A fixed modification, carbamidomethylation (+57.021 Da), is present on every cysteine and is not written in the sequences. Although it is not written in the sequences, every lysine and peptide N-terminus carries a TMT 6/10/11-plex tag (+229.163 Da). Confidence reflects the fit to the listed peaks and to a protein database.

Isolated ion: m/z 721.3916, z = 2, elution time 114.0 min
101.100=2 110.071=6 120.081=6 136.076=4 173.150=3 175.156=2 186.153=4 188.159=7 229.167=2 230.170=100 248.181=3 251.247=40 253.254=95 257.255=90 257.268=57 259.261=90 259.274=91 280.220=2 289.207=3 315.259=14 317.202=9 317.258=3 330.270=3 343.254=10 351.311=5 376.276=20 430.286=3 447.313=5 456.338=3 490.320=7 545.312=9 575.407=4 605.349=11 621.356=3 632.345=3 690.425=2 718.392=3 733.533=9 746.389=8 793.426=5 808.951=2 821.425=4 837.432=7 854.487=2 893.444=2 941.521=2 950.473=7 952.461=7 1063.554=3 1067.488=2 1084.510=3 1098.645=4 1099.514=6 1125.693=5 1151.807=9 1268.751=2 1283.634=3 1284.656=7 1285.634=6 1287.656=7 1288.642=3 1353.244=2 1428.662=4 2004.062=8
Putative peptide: IFDSEMNK - 0.90
PTMs: only the fixed ones; Calculated mass: 1440.7688 Da; Error: -0.1 ppm; Share of listed intensity explained: 23%; From protein: leucine--tRNA ligase (MGAL_10B060990, A0A8B6HAP3); Precursor neutral mass: 1440.769 Da; Residues the ladder does not order: S4-E5
Fragment ions:
ion	m/z
immonium F	120.081
cleaved tag	230.170
a1	315.259
b1	343.254
y1	376.276
b2	490.320
b3	605.349
y3	621.356
a5	793.426
b5	821.425
y5	837.432
b6	952.461

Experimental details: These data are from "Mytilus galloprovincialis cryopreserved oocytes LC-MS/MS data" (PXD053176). The biological material was derived from Mytilus galloprovincialis. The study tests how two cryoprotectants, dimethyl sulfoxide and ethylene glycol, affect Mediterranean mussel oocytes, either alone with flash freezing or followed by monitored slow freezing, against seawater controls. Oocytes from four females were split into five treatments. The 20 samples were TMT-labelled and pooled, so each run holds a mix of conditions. The sample: material: oocytes; multiplexed conditions: seawater control, DMSO 1.5 M, ethylene glycol 1.5 M, each cryoprotectant with flash freezing or monitored slow freezing; fraction: 5. The protease used was trypsin. Measurements were performed with LTQ Orbitrap Elite as the instrument.